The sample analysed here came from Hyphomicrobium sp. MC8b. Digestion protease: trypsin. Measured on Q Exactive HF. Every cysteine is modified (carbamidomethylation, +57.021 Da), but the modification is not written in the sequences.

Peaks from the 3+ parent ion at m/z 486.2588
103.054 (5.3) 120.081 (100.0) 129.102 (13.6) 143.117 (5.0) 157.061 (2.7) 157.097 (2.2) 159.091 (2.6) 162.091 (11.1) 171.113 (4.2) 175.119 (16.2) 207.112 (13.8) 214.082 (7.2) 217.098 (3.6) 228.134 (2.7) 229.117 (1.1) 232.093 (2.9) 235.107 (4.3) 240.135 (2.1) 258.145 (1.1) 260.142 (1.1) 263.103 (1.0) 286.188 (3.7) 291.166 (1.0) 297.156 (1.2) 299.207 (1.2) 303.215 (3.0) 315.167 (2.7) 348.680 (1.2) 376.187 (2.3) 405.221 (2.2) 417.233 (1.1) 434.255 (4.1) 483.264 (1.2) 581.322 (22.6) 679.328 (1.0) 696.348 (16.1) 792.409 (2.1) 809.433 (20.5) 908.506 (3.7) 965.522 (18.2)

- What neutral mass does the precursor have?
  1455.755 Da, calculated as (m/z − 1.00728) × 3.

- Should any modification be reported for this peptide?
  Modifications to report: none.

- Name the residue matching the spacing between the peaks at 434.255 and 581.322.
  The gap comes to 147.067. The residue that fits is phenylalanine (F), residue mass 147.068.

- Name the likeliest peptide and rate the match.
  FSSGLGVLDFMKR, confident

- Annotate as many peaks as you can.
  120.081  F immonium
129.102  int(GV-CO)
143.117  int(GL-CO)
157.097  int(GV)
171.113  int(GL)
175.119  y1+
207.112  a2+
214.082  int(SSG-H2O)
217.098  b2-H2O+
228.134  int(GLG)
229.117  int(LD)
232.093  int(SSG)
235.107  b2+
240.135  int(SGL-H2O)
258.145  int(SGL)
260.142  int(MK)
263.103  int(DF)
286.188  y2-NH3+
291.166  y4++
303.215  y2+
315.167  int(SGLG)
348.680  y5++
376.187  int(LDF)
405.221  y6++
417.233  y3-NH3+
434.255  y3+
483.264  y8++
581.322  y4+
679.328  y5-NH3+
696.348  y5+
792.409  y6-NH3+
809.433  y6+
908.506  y7+
965.522  y8+

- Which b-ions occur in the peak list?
  b2.

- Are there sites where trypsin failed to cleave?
  The count is 1, after K12.